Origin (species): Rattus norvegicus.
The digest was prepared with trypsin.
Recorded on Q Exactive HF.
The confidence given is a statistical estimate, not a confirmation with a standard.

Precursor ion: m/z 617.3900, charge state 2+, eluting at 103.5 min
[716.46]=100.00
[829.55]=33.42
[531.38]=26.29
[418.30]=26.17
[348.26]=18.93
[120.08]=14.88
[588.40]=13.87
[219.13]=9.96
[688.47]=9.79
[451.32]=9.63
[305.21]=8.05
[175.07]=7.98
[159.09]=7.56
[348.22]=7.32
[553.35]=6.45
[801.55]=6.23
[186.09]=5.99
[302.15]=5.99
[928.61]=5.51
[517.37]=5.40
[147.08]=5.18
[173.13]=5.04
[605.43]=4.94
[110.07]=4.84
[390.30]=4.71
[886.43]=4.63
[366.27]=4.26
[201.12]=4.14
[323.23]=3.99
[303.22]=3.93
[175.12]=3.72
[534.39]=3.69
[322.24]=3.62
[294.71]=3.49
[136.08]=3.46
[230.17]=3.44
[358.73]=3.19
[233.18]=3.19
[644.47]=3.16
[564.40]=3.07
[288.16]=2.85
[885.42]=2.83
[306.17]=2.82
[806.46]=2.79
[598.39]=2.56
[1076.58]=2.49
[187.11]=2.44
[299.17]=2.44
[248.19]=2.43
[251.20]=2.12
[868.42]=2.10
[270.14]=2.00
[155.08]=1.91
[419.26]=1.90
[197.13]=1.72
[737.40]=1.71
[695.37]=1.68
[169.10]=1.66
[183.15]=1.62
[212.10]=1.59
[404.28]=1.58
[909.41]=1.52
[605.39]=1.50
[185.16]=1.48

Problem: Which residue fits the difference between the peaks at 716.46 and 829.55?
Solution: Subtraction gives 113.09, which matches the residue mass of leucine or isoleucine (L/I) (113.08).

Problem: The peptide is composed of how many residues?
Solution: Peptide length = 9 residues.

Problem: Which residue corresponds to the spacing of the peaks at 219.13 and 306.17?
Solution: Difference 87.04, in line with serine (S) (residue mass 87.03).

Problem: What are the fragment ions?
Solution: {"219.13": "y2 +SI", "306.17": "y3 +S", "418.30": "b1 +[TMTpro]-L", "531.38": "b2 +I", "588.40": "b3 +G", "716.46": "b4 +Q", "829.55": "b5 +I", "928.61": "b6 +V", "201.12": "y2-18", "288.16": "y3-18", "390.30": "a1", "688.47": "a4", "801.55": "a5", "147.08": "internal-SS-28", "169.10": "internal-VS-18", "175.07": "internal-SS", "186.09": "internal-GQ", "187.11": "internal-VS", "299.17": "internal-IGQ", "305.21": "cleaved tag"}

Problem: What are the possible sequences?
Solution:
#1 [TMTpro]-LIGQIVSSI (99%)

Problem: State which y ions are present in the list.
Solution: y2 and y3.

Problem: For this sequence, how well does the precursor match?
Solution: Compared with the calculated m/z (617.3905), the error amounts to -0.8 ppm.

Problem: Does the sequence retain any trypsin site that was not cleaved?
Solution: Count: 0.